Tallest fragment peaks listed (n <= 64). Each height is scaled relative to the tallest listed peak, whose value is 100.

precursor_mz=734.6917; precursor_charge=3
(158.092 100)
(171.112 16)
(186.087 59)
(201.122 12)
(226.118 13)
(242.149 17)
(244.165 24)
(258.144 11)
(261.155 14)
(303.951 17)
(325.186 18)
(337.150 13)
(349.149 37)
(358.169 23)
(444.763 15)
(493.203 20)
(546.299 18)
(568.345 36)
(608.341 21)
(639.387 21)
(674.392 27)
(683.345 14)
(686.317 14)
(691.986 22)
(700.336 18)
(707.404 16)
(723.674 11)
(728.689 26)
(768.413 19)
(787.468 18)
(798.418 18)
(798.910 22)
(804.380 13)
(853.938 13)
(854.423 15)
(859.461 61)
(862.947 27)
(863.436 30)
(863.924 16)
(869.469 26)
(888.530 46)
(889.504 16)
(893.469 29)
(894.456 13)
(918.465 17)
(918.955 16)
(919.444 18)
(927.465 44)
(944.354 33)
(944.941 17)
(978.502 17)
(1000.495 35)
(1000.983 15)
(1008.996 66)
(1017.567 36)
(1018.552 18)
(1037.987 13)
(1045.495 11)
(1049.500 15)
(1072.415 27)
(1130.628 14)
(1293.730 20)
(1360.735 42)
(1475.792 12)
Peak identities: y2 = 261.16 | y4 = 546.30 | y5 = 674.39 | y6 = 787.47 | y7 = 888.53 | y7++ = 444.76 | y8 = 1017.57 | y13++ = 798.42 | y14++ = 862.95 | y15++ = 927.47 | y16++ = 1009.00 | b2 = 186.09 | b3 = 349.15 | b8 = 944.35 | b9 = 1072.42 | y14-H2O++ = 853.94 | y14-NH3++ = 854.42 | y15-H2O++ = 918.47 | y15-NH3++ = 918.96 | y16-NH3++ = 1000.50 | a2 = 158.09 | parent-H2O+++ = 728.69 | SL internal = 201.12 | QL internal = 242.15
Call: NAYEESLDQLETLKRENK plus a sodium ion in place of a proton (+21.982 Da), site not determined
Reliability: probable, 90%

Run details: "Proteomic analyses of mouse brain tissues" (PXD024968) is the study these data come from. The sample was prepared from Mus musculus. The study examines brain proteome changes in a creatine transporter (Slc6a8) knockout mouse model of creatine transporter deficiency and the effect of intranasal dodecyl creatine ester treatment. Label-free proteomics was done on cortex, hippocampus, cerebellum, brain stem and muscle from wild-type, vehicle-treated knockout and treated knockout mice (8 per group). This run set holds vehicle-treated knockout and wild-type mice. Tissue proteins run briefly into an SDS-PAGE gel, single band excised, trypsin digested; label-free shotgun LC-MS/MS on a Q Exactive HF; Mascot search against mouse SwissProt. Enzyme used for proteolysis: trypsin. These are HCD spectra acquired on Q Exactive HF.